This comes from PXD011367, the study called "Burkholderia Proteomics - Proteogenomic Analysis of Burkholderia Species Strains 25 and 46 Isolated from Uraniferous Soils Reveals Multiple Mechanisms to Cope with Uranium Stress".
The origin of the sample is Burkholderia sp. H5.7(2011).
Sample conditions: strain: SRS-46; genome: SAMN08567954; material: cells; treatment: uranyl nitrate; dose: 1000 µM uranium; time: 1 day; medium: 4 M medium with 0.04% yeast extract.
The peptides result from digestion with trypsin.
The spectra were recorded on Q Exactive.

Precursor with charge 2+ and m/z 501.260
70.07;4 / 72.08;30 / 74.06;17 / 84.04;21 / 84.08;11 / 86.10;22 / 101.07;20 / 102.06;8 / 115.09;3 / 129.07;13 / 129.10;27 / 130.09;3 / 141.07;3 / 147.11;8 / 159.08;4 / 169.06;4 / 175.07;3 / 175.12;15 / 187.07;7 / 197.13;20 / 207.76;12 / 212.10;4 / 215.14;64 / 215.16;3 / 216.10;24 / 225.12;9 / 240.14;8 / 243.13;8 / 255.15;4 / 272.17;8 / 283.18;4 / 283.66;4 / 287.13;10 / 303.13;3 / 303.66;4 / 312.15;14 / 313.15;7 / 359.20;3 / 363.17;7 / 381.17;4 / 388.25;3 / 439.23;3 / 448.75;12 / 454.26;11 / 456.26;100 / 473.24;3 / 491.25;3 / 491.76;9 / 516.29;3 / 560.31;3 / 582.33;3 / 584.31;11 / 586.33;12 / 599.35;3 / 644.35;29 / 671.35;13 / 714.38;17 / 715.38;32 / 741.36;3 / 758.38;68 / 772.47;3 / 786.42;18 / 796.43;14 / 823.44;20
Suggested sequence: EISSQPSPR as its M+1 isotope (very likely)
Mods: none; Molecular formula: C41H69N13O16; Theoretical neutral mass: 999.4985 Da
Ion assignments:
70.07 → Imm-P
84.04 → Imm-E-H2O
86.10 → Imm-L/I
101.07 → Imm-Q
102.06 → a1
175.07 → internal-SS
175.12 → y1
215.14 → a2
225.12 → b2-H2O
243.13 → b2
255.15 → y2-NH3
272.17 → y2
283.66 → y5-H2O^2
303.13 → internal-SSQ
312.15 → b3-H2O
313.15 → internal-SQP
359.20 → y3
439.23 → y4-NH3
456.26 → y4
584.31 → y5
671.35 → y6
741.36 → y7-NH3
758.38 → y7
Another precursor seems to contribute: TNAAGANLNR/2 at m/z 501.26, with b2 216.10, b3 287.13, y4 516.29, y6 644.35, y7 715.38, y8 786.42